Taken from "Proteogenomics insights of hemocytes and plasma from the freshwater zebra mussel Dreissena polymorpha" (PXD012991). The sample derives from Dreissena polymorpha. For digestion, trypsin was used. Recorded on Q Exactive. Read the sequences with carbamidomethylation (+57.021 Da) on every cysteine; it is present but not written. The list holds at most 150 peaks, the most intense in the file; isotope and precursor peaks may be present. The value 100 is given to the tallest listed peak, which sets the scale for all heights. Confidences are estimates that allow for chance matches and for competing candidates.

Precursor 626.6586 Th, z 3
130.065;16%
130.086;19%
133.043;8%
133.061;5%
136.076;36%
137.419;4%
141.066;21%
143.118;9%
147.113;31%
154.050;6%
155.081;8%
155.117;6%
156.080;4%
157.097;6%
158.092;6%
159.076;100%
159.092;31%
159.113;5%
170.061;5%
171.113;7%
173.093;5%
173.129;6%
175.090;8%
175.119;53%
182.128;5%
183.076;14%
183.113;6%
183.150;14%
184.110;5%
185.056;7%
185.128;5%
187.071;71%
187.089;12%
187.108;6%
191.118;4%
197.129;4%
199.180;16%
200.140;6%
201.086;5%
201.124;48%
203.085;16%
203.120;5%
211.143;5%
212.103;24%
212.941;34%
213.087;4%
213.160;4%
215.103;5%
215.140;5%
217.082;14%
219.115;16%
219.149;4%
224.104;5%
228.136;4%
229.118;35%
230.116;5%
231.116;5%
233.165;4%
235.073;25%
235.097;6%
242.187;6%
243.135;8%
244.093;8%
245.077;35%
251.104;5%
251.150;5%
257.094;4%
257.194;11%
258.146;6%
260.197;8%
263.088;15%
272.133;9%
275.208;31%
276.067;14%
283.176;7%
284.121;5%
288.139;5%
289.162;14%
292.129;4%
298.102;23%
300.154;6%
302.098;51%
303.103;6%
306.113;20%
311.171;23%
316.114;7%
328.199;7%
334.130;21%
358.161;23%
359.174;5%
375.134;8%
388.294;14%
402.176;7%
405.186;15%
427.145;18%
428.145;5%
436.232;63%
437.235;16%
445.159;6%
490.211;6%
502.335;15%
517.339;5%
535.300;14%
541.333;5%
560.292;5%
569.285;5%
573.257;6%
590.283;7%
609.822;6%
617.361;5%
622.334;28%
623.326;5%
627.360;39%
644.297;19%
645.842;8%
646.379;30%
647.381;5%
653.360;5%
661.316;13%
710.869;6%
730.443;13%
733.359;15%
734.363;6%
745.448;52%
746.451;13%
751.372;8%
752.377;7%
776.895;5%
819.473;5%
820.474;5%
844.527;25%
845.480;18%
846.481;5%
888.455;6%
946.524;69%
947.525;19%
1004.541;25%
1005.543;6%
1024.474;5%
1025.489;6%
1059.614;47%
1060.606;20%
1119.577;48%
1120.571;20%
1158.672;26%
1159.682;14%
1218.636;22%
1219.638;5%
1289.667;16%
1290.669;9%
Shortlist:
* DADLASM[+15.9949]VITDLDQVKK, 99%
Modifications: oxidation on M7
Molecular formula: C79H136N20O30S
Share of listed intensity explained: 26%
Backbone bonds with an ion: 12 of 16
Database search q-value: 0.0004
Source protein: Eukaryotic translation initiation factor 3 subunit M (DPMN_000778, A0A9D4MK79)
Species: Dreissena polymorpha
Observed mass: 1876.954 Da
Labelled peaks: y(1)-17 (130.09); y(1) (147.11); a(2) (159.08); b(2) (187.07); y(2) (275.21); internal-ADL (300.15); b(3) (302.10); b(3) isotope (303.10); internal-ASM[+15.9949] (306.11); y(4) (502.34); b(6) (573.26); y(5) (617.36); y(11)(2+) (653.36); y(6) (730.44); y(7) (845.48); y(7) isotope (846.48); y(8) (946.52); y(8) isotope (947.53); y(9) (1059.61); y(10) (1158.67); y(10) isotope (1159.68)